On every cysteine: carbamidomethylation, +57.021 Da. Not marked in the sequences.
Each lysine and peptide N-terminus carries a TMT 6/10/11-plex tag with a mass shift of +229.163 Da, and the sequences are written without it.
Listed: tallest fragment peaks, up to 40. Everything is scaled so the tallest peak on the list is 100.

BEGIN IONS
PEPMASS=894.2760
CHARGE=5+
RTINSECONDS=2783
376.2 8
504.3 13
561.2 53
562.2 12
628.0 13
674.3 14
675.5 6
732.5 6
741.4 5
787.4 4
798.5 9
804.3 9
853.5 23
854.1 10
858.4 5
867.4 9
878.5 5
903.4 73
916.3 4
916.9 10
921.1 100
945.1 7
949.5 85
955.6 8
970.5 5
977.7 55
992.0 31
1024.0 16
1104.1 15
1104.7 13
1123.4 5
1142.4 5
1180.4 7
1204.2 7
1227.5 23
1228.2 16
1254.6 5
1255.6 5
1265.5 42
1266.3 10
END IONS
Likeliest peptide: FFSDKETFHDIAQVASEFPGAQHYVGGNAALIGQK
How sure: very high, 99%
PTMs: only the fixed ones | Chemical formula: C196[13C]12H311N48[15N]3O58 | Precursor error: +3.8 ppm | Share of listed intensity explained: 43% | Cleavages seen: 12 of 34 | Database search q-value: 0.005 | Residues the ladder does not order: F1-A12, Q13-E17, P19-G20, A21-G27
Marked peaks: y_1 (376.2) | y_2 (504.3) | y_3 (561.2) | y_3 iso1 (562.2) | y_4 (674.3) | y_4 iso1 (675.5) | y_5 (787.4) | b_17+++ (804.3) | b_18+++ (853.5) | y_6 (858.4) | y_15++ (878.5) | b_12++ (949.5) | y_17++ (955.6) | b_27+++ (1142.4) | b_28+++ (1180.4) | b_30+++ (1227.5) | b_31+++ (1265.5)

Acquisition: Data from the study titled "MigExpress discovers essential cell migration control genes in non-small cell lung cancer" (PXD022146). Species of origin: Homo sapiens. Proteomes of 54 non-small cell lung cancer cell lines, classed by measured migration speed, were profiled to find genes whose expression differs between fast- and slow-migrating cells. Cell lines were multiplexed with TMT10plex together with a pooled reference, and each plex was fractionated before LC-MS. Recorded for this sample: material: cultured cells (cell lysate); medium: RPMI with 10% FBS. Digestion of the proteins employed trypsin. Note that the data were acquired on Orbitrap Fusion Lumos with CID fragmentation. Fragment masses are of low resolution, good to about 0.5 m/z.